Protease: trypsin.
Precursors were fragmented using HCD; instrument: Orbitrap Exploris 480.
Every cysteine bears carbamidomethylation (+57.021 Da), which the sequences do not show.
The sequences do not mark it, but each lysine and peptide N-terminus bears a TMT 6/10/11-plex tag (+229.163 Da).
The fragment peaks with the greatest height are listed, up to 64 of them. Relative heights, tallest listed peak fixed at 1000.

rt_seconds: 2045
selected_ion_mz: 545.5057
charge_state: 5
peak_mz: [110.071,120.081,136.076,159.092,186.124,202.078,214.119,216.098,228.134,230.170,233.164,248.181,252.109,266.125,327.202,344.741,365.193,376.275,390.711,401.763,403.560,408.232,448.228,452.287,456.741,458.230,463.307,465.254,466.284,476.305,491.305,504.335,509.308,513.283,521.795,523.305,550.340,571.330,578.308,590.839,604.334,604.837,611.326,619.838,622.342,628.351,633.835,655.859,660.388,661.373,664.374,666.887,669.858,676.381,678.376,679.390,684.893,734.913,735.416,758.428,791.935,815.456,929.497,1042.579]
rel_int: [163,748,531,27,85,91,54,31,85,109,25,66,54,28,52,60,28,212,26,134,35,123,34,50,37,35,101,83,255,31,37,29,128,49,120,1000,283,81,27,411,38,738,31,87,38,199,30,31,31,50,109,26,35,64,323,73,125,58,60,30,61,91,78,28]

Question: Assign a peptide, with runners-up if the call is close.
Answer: TKNENYFLNVLNHQSSK, near certain

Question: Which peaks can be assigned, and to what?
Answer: 523.305 b5++, 120.081 imm(F), 604.837 b6++, 136.076 imm(Y), 678.376 b7++, 550.340 y3+, 466.284 b4++, 376.275 y1+, 628.351 y9++, 110.071 imm(H), 401.763 b3++, 684.893 y10++, 408.232 y5++, 521.795 y7++, 230.170 cleaved tag, 463.307 y2+, 815.456 y5+, 619.838 y9-NH3++, 186.124 int(NV-CO), 228.134 int(LN), 465.254 y6++, 571.330 y8++, 929.497 y6+, 676.381 y10-NH3++, 791.935 b9++, 735.416 b8++ isotope, 344.741 b2++, 734.913 b8++, 214.119 int(NV), 252.109 int(NH), 327.202 int(LNV), 661.373 y4-NH3+, 513.283 y7-NH3++, 456.741 y6-NH3++, 669.858 b7-NH3++, 660.388 y4-H2O+, 216.098 int(QS), 758.428 y11++, 365.193 int(LNH), 266.125 int(HQ), 1042.579 y7+

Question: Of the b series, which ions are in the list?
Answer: b2, b3, b4, b5, b6, b7, b8 and b9.